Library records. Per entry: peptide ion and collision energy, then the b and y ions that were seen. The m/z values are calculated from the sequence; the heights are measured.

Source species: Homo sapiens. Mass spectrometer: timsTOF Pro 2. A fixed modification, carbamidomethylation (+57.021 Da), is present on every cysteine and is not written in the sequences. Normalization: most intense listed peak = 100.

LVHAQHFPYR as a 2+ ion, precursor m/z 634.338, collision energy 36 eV
- 1055.517/46.0 y8
- 918.458/78.0 y7
- 719.362/11.0 y5
- 435.235/88.0 y3
- 350.219/100.0 b3
- 213.160/9.0 b2

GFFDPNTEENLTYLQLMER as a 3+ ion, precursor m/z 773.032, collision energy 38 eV
- 1280.667/8.6 y10
- 1264.548/14.6 b11
- 1166.624/17.7 y9
- 1151.464/19.1 b10
- 1053.540/32.9 y8
- 1037.421/37.3 b9
- 983.465/23.5 y16 2+
- 952.492/50.3 y7
- 925.951/19.3 y15 2+
- 908.378/16.0 b8
- 789.429/100.0 y6
- 779.336/7.7 b7
- 678.288/24.9 b6
- 676.345/91.2 y5
- 564.245/25.7 b5
- 548.286/49.2 y4
- 527.273/20.4 y8 2+
- 467.193/26.5 b4
- 435.202/29.3 y3
- 395.218/32.6 y6 2+
- 352.166/24.3 b3
- 304.162/19.3 y2

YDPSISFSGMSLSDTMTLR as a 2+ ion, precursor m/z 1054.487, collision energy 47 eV
- 1532.708/67.1 y14
- 1445.676/62.2 y13
- 1372.609/30.5 b13
- 1298.608/67.1 y12
- 1211.576/48.8 y11
- 1023.514/84.1 y9
- 936.482/78.0 y8
- 897.399/92.7 b8
- 823.398/96.3 y7
- 810.367/65.9 b7
- 736.366/100.0 y6
- 663.298/89.0 b6
- 621.339/87.8 y5
- 576.266/30.5 b5
- 520.291/23.2 y4
- 463.182/39.0 b4
- 389.251/85.4 y3

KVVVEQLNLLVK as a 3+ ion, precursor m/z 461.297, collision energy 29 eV
- 827.535/57.4 y7
- 796.493/50.3 b7
- 699.476/61.9 y6
- 683.409/58.1 b6
- 586.392/86.5 y5
- 555.350/52.2 b5
- 472.349/40.6 y4
- 426.307/100.0 b4
- 359.265/29.7 y3
- 327.239/41.3 b3